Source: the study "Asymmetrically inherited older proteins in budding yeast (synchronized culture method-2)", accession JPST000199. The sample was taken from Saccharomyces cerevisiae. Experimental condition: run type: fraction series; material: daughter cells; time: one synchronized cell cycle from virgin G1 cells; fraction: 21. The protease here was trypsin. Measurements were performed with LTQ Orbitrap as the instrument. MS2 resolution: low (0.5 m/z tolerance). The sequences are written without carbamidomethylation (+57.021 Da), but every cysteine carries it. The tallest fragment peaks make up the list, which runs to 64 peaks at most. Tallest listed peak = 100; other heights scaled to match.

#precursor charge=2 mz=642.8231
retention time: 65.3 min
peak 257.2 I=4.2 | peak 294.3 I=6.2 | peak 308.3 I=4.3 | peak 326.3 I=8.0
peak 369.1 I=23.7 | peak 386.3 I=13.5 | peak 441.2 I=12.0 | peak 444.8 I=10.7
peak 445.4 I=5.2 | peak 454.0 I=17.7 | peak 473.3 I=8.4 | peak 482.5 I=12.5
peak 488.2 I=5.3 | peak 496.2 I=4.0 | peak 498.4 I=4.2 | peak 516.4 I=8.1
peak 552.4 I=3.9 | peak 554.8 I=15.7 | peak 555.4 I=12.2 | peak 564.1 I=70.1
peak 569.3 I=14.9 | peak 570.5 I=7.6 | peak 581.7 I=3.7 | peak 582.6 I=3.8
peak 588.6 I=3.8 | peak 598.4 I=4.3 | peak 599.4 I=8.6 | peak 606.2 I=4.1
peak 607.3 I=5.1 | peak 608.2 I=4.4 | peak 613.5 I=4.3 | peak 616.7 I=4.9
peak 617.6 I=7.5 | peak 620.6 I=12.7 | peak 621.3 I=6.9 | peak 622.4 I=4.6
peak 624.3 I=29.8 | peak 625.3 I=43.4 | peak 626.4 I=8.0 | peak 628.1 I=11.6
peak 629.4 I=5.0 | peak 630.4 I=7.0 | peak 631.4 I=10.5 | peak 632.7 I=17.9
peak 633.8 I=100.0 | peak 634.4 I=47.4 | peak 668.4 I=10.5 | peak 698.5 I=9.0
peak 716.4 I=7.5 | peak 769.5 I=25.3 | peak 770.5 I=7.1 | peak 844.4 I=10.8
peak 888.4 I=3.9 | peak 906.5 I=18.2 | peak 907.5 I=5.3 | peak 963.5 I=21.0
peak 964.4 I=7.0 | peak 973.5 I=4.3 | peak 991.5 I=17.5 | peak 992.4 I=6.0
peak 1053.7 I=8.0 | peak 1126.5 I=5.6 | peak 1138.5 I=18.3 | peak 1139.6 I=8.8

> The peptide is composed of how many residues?
It has 11 residues.

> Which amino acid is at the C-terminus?
K, lysine.

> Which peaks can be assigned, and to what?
{"y3 +FFK": 441.2, "y4 +Q": 569.3, "y5 +V": 668.4, "y6 +T": 769.5, "y7 +H": 906.5, "y7^2+": 454.0, "y8 +G": 963.5, "y8^2+": 482.5, "y9 +Y": 1126.5, "y9^2+": 564.1, "y10^2+ +A": 599.4, "b7": 716.4, "b8 +Q": 844.4, "b9 +F": 991.5, "b10 +F": 1138.5, "y7-H2O": 888.4, "y7-H2O^2+": 444.8, "y8-H2O^2+": 473.3, "y9-H2O^2+": 554.8, "b9-H2O": 973.5, "a5": 488.2, "prec-H2O^2+": 633.8, "y6 isotope": 770.5, "y7 isotope": 907.5, "y8 isotope": 964.4, "b9 isotope": 992.4, "b10 isotope": 1139.6}

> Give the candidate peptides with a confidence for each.
SAYGHTVQFFK (0.99)

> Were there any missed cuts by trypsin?
Missed cleavages: none.

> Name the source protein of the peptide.
Altered inheritance of mitochondria protein 24, mitochondrial (AIM24, P47127), residues 276 to 286.

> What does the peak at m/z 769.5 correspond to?
The peak at m/z 769.5 is y6: the last 6 residues (TVQFFK), charge 1+.

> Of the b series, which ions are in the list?
b7, b8, b9 and b10.